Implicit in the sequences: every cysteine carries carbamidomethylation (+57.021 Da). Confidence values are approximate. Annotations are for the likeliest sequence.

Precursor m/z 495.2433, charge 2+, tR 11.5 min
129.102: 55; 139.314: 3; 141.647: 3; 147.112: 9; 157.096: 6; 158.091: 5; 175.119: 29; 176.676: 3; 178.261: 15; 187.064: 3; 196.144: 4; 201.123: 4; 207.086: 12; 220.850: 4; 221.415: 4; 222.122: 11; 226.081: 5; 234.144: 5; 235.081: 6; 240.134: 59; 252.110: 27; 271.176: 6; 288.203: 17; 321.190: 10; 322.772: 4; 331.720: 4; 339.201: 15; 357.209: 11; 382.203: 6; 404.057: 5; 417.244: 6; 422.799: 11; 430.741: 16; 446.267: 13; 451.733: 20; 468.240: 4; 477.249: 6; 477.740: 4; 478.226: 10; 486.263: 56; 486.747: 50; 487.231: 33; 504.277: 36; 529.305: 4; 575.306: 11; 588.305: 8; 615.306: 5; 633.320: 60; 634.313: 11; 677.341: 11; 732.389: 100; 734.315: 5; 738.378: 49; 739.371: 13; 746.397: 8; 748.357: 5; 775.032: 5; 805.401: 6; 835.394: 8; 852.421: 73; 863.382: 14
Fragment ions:
mz,ion
175.119,y1 +R
288.203,y2 +L
446.267,y4 +GT
738.378,y6 +YE
852.421,y7 +N
252.110,b2 +HN
158.091,y1-NH3
271.176,y2-NH3
835.394,y7-NH3
235.081,b2-NH3
Peptide call: HNYEGTLR, probability 0.99
Modified residues: none
Elemental formula: C42H64N14O14
Calculated mass: 988.4726 Da
Intensity explained: 23%
Cleavages seen: 5 of 7
Protein: Ubiquitin carboxyl-terminal hydrolase 7 (Usp7, Q6A4J8)
Taxon: Mus musculus
Neutral mass: 988.472 Da
Residues whose order the peaks leave open: Y3-E4, G5-T6

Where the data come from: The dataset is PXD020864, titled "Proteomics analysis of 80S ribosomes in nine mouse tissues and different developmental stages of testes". Sampled organism(s): Mus musculus. Experimental condition: material: testis; time: adult; extract: 80S ribosome (monosome) proteins. Protease for the digest: trypsin. Run on Orbitrap Fusion Lumos, fragmented with HCD.